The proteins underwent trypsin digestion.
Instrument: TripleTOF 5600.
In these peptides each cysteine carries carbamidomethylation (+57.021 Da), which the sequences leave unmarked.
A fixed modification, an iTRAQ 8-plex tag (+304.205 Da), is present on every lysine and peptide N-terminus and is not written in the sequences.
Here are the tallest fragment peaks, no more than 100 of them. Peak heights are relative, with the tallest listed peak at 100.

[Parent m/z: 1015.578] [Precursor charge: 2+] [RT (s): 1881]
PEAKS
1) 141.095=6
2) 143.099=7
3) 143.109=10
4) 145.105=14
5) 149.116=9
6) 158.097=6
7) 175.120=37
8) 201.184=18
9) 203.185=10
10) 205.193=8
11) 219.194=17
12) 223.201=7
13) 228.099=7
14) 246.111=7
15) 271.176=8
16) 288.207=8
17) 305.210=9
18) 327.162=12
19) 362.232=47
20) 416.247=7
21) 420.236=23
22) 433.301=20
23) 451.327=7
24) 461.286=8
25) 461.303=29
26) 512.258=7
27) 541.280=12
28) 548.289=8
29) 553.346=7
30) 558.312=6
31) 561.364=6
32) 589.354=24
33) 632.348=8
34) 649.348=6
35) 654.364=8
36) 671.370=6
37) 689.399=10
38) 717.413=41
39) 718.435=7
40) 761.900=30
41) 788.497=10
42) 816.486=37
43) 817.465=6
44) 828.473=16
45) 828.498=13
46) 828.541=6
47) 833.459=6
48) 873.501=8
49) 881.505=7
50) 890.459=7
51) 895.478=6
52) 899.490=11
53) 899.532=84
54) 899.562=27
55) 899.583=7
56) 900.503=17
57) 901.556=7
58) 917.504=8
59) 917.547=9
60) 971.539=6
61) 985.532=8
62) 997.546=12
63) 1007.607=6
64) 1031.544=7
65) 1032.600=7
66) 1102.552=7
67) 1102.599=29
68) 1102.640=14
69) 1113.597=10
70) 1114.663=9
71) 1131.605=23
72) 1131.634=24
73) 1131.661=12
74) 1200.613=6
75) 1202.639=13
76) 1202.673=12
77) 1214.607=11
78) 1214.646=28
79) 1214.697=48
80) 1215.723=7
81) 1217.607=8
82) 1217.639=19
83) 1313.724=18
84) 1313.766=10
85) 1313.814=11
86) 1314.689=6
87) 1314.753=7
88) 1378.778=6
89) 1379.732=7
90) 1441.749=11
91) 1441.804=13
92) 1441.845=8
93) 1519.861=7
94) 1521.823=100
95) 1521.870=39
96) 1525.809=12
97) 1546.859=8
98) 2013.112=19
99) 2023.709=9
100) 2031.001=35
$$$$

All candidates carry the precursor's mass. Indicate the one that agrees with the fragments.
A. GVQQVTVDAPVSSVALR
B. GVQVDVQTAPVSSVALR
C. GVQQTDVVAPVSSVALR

A, that is, GVQQVTVDAPVSSVALR.

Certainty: 99%
Labelled peaks: 175.120 y_1, 271.176 y_2-NH3, 288.207 y_2, 305.210 whole tag, 362.232 b_1, 433.301 a_2, 461.303 b_2, 561.364 a_3, 589.354 b_3, 717.413 b_4, 788.497 a_5, 816.486 b_5, 828.498 y_8, 881.505 y_9-H2O, 899.532 y_9, 900.503 b_6-NH3, 917.547 b_6, 997.546 y_10-NH3, 1131.634 b_8, 1202.673 b_9, 1214.697 y_12, 1313.724 y_13, 1441.804 y_14